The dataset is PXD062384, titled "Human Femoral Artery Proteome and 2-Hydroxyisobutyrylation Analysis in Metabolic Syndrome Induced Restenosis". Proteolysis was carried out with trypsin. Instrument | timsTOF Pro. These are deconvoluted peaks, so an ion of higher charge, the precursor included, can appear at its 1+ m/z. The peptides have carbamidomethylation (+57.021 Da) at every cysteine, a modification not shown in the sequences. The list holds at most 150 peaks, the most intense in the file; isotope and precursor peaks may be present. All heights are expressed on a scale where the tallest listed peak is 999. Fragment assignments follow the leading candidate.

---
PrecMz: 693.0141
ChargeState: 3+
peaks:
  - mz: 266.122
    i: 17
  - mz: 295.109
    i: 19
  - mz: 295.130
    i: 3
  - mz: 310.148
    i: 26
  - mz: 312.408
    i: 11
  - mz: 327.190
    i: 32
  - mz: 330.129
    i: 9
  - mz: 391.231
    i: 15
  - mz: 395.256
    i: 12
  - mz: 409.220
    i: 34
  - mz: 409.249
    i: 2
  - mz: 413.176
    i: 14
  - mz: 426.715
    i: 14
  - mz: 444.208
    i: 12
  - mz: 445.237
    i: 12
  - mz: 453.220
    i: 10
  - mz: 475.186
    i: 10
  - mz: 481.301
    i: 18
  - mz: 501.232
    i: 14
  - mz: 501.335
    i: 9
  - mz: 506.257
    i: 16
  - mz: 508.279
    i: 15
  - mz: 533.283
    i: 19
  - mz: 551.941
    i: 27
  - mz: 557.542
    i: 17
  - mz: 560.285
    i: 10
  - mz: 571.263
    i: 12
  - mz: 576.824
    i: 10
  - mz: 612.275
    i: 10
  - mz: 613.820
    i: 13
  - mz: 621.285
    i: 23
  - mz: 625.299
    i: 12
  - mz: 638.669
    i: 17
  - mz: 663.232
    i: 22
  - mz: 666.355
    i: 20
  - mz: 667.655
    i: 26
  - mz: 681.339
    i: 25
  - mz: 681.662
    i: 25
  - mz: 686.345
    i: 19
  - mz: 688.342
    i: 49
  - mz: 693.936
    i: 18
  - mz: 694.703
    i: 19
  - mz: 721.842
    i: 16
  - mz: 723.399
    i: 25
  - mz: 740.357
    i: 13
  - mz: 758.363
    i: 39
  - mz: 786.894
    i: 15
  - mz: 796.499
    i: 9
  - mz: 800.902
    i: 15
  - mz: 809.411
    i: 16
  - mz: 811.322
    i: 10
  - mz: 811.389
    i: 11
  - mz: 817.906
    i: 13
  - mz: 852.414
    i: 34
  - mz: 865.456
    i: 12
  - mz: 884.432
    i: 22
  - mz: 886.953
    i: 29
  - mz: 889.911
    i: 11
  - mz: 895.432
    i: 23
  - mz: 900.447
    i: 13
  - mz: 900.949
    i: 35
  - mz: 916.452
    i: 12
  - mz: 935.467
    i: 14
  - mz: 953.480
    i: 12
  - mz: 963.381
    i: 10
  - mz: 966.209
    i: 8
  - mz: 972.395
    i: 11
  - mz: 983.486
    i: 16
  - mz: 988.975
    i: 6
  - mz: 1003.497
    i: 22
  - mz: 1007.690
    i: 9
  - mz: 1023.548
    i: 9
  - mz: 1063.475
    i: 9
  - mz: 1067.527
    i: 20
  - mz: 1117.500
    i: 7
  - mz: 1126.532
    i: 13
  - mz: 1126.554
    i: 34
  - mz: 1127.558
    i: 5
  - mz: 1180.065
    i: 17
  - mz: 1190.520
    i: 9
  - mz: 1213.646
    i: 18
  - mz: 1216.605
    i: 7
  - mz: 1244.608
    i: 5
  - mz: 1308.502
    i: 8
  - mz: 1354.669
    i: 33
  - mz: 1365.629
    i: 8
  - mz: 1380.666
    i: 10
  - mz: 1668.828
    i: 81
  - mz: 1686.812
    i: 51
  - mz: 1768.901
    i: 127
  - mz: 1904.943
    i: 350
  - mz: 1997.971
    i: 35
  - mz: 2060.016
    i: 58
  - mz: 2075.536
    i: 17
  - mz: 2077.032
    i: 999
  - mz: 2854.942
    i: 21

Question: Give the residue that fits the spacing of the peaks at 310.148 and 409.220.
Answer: For a gap of 99.072, the match is valine (V), with residue mass 99.068.

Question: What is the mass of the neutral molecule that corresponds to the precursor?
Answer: Neutral mass = 3 × (m/z − 1.00728) = 2076.020 Da.

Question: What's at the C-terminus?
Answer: Residue: lysine (K).

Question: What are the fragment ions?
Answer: 391.231 -> y3 +IMK | 506.257 -> y4 +D | 621.285 -> y5 +D | 1126.554 -> y9 | 1354.669 -> y11 +EV | 1668.828 -> y14 +VQS | 884.432 -> y15 2+ +V | 1904.943 -> y16 +H | 1003.497 -> y17 2+ +T | 310.148 -> b3 +ATH | 409.220 -> b4 +V | 508.279 -> b5 +V | 852.414 -> b8 +QSE | 426.715 -> b8 2+ | 1686.812 -> b15 | 900.447 -> b16 2+ +I | 2077.032 -> precursor | 330.129 -> internal VDD | 444.208 -> internal VQSE | 475.186 -> internal DDIM | 1127.558 -> y9 M+1

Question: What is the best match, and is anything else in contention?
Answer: ATHVVQSEVDKYVDDIMK
Est. probability: 99%

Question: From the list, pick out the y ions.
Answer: y3, y4, y5, y9, y11, y14, y15, y16 and y17.

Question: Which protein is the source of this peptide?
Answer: ELMO domain-containing protein 2 (ELMOD2, Q8IZ81), residues 62 to 79.